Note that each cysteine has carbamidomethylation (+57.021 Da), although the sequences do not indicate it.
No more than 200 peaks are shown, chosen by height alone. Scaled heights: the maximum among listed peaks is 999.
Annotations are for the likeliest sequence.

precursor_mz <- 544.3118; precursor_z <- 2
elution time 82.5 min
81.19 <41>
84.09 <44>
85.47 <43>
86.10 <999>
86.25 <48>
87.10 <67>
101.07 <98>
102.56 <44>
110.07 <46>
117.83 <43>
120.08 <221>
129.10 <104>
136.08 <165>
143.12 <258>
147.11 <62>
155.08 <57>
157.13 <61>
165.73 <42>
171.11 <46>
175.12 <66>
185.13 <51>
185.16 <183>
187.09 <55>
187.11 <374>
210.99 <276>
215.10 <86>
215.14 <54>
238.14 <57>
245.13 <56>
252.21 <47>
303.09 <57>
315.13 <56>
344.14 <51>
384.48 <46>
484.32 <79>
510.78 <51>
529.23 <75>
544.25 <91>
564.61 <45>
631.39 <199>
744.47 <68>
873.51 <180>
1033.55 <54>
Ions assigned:
immonium L/I: 86.10
immonium L/I 13C: 87.10
immonium F: 120.08
y1: 175.12
a2: 187.11
b2: 215.10
b3: 344.14
y4: 484.32
y5: 631.39
y6: 744.47
y7: 873.51
Leading candidate: DVEIFPVLR
Conf.: 99%
PTMs: none
Calculated monoisotopic mass: 1086.6073 Da
Precursor error: +1.6 ppm
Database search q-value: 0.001
Precursor neutral mass: 1086.609 Da

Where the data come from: Digestion: trypsin. Mass spectrometer: Q Exactive HF.